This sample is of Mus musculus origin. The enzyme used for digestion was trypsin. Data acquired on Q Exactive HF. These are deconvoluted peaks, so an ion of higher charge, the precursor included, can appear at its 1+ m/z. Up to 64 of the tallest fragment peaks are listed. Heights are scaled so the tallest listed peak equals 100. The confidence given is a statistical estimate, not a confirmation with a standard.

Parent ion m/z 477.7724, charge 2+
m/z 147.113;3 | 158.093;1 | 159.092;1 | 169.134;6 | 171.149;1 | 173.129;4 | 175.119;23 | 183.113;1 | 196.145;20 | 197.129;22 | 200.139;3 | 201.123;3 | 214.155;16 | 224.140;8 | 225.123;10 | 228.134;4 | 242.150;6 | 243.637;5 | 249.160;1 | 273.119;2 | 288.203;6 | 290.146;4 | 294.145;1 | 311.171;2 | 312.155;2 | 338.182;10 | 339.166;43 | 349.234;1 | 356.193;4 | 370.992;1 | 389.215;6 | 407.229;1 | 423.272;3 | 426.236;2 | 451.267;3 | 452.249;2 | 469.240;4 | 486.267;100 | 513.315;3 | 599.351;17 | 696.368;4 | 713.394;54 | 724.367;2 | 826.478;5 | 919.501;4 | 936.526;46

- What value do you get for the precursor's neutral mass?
  953.530 Da, which is the difference m/z − 1.00728 multiplied by 2.

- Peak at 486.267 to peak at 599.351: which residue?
  That is a gap of 113.084, so it matches leucine or isoleucine (L/I) (residue mass 113.084).

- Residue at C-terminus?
  R (arginine).

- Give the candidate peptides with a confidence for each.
  #1 QLNLPVDR 99%

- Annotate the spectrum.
  158.093 [y1-NH3]; 169.134 [internal-PV-CO]; 175.119 [y1]; 197.129 [internal-PV]; 200.139 [internal-LN-CO]; 214.155 [a2]; 224.140 [b2-H2O]; 225.123 [b2-NH3]; 228.134 [internal-LN]; 242.150 [b2]; 243.637 [y4++]; 273.119 [y2-NH3]; 290.146 [y2]; 312.155 [internal-PVD]; 338.182 [b3-H2O]; 339.166 [b3-NH3]; 356.193 [b3]; 389.215 [y3]; 451.267 [b4-H2O]; 452.249 [b4-NH3]; 469.240 [y4-NH3]; 486.267 [y4]; 599.351 [y5]; 696.368 [y6-NH3]; 713.394 [y6]; 826.478 [y7]

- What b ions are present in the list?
  b2 and b3.